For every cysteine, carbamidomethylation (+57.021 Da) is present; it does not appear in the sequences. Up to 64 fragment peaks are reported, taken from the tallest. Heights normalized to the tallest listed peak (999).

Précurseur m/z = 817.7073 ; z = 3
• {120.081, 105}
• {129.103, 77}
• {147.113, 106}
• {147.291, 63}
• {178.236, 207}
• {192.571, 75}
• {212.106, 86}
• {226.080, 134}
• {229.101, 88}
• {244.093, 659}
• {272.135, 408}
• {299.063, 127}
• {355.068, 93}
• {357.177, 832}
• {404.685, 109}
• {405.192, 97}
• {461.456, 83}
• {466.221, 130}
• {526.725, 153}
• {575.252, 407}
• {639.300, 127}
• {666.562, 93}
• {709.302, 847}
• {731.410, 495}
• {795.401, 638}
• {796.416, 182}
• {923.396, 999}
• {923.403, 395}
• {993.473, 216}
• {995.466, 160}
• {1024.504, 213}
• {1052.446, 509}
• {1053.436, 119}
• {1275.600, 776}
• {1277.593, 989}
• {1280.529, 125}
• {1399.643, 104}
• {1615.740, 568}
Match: RN(+0.98)GHNEVDEPMFTQPLM(+15.99)YQK
Match confidence: 0.95
Also possible: none found
PTMs: deamidation on N2 and oxidation on M17 | Formula: C105H159N29O35S2 | Calculated monoisotopic mass: 2450.0995 Da | Mass error: +0.2 ppm | Bond coverage: 11 of 19 | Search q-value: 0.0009 | Protein's organism: Trichoplusia ni | Precursor neutral mass: 2450.100 Da | Order not shown by the fragments: R1-N2, G3-H4, N5-E6, T13-Q14, P15-Q19
Assigned peaks: 120.081 is imm F; 129.103 is y1-H2O; 147.113 is y1; 226.080 is internal-NE-H2O; 229.101 is internal-PM; 244.093 is internal-NE; 272.135 is b2; 404.685 is b7²⁺; 466.221 is b4; 526.725 is b9²⁺; 575.252 is b10²⁺; 709.302 is b6; 731.410 is y6-CH4SO; 795.401 is y6; 923.396 is b8; 1024.504 is y8; 1052.446 is b9; 1280.529 is b11

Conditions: The study covers Spodoptera frugiperda and Trichoplusia ni. Conditions of this sample: strain: High Five; material: cells; extract: tryptic peptides, high pH reversed-phase prefractionated; method: MaxQuant Andromeda peak list, HCD FTMS. Peptides were produced with trypsin as the protease. Note that fragments of known charge are reported as if singly charged.